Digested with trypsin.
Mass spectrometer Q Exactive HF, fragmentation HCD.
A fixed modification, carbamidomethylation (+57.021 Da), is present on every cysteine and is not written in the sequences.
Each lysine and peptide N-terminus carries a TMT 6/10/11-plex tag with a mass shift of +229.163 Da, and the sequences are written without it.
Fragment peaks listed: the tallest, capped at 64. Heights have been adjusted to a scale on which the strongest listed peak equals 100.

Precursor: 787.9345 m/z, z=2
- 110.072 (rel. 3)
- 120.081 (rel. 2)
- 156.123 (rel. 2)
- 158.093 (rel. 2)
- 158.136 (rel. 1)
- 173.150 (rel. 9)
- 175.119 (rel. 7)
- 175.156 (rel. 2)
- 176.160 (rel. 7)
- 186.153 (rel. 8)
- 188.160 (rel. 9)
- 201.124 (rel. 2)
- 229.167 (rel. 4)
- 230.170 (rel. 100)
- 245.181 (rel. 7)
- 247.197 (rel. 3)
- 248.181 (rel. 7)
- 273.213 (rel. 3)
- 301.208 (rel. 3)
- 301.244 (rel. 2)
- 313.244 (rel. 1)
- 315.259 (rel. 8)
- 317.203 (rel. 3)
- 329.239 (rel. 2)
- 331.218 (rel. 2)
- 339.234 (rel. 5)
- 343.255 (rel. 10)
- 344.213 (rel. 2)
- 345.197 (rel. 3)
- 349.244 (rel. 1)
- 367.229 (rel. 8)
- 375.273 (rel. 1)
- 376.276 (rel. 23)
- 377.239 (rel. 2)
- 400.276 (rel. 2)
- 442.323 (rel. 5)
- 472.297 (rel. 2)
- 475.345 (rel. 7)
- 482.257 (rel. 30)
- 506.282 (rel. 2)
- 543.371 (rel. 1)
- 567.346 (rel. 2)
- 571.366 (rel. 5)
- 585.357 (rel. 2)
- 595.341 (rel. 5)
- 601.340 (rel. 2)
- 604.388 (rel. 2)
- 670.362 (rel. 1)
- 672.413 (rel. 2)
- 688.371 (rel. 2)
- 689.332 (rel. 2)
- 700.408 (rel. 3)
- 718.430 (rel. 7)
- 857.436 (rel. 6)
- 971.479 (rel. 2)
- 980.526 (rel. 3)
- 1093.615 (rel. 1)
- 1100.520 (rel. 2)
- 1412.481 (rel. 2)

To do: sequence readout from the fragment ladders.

The precursor's neutral mass is 1573.854 Da, given m/z 787.9345 and charge 2+.

Beginning at water plus a proton (19.018), read the y ions from the C-terminus:
y1 376.276: +357.258 = K(+229.16)
y2 475.345: +99.069 = V
y3 604.388: +129.043 = E
y4 718.430: +114.042 = N
y6 980.526: +262.096 = a gap consistent with D + F, or M + M
y7 1093.615: +113.089 = L/I
Step from the final y ion to the whole peptide (MH+): 481.25 = a gap consistent with D + H, after taking off the terminal +229.16

Beginning at a proton (1.007), read the b ions from the N-terminus:
b1 367.229: +366.222 = H with the terminal +229.16
b2 482.257: +115.028 = D
b3 595.341: +113.084 = L/I
b5 857.436: +262.095 = a gap consistent with D + F, or M + M
b6 971.479: +114.043 = N
b7 1100.520: +129.041 = E
The gap from the last b ion to the whole peptide (MH+, less water) is 456.33, which corresponds to a gap consistent with K(+229.16) + V

From these steps alone: HDL{262.095}NEVK. Mass does not tell L from I, so L stands for either.

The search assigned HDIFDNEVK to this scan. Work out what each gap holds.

FD accounts for the 262.095 gap (calc. 262.095).
Total: 1573.851 Da calculated, 1573.854 Da from the precursor.

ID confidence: 99%
Explained peaks:
110.072: imm. H
120.081: imm. F
230.170: cleaved tag
339.234: a1
367.229: b1
376.276: y1
475.345: y2
482.257: b2
567.346: a3
595.341: b3
604.388: y3
718.430: y4
857.436: b5
971.479: b6
980.526: y6
1093.615: y7
1100.520: b7